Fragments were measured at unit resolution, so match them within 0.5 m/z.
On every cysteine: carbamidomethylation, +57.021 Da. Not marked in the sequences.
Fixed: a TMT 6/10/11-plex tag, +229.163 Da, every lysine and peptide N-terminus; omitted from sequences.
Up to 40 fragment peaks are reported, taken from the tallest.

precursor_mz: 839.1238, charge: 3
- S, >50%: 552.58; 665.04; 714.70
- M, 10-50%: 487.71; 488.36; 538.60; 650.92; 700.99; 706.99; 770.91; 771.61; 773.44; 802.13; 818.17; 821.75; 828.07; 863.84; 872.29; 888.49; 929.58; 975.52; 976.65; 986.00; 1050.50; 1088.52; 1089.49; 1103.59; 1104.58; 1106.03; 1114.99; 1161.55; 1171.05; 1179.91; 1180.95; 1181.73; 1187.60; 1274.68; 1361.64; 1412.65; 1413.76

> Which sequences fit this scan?
#1 CKINEPQVLSDNLEELR | 0.99

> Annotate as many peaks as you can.
mz,ion
487.71,b4^2+
488.36,y8^2+
552.58,b5^2+
665.04,b7^2+
706.99,y12^2+
714.70,b8^2+
770.91,b9^2+
771.61,y13^2+
773.44,y6
872.29,b11^2+
888.49,y7
975.52,y8
976.65,y8 isotope
986.00,b13^2+
1050.50,b14^2+
1088.52,y9
1089.49,y9 isotope
1103.59,b5
1104.58,b5 isotope
1106.03,b15-17^2+ or b15-18^2+
1114.99,b15^2+
1171.05,b16^2+
1187.60,y10
1412.65,y12
1413.76,y12 isotope

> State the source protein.
Lysophosphatidic acid:oleoyl-CoA acyltransferase 1 (LOA1, Q06508), residues 247 to 263.

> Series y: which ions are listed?
y6, y7, y8, y9, y10, y12 and y13.

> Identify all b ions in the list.
b4, b5, b7, b8, b9, b11, b13, b14, b15 and b16.

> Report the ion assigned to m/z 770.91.
m/z 770.91 represents b9^2+, namely the first 9 residues (CKINEPQVL), charge 2+.